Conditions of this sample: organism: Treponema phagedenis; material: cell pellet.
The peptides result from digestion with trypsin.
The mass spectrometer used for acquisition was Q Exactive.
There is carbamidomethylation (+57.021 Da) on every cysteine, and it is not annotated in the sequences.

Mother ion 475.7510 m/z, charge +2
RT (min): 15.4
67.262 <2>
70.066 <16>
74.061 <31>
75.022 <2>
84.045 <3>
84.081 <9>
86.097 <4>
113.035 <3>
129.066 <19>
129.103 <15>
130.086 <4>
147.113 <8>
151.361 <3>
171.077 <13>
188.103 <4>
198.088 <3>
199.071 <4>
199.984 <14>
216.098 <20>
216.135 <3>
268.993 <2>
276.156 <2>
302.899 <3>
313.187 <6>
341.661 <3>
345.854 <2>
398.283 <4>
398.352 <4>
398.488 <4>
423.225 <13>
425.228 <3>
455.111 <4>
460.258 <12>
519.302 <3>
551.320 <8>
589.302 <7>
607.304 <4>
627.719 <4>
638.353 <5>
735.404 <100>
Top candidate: TNPSKFEK
Confidence in the match: 99%
Elemental formula: C42H67N11O14
Precursor error: +0.6 ppm
Intensity explained: 74%
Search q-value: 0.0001
Precursor neutral mass: 949.487 Da
Ion assignments: 70.066 (imm P), 74.061 (a1), 84.045 (imm E-H2O), 84.081 (imm K-NH3), 129.103 (y1-H2O), 130.086 (y1-NH3), 147.113 (y1), 188.103 (a2), 198.088 (b2-H2O), 199.071 (b2-NH3), 216.098 (b2), 216.135 (internal SK), 276.156 (y2), 313.187 (internal PSK), 423.225 (y3), 425.228 (y7 2+), 460.258 (internal PSKF), 551.320 (y4), 589.302 (internal PSKFE), 638.353 (y5), 735.404 (y6)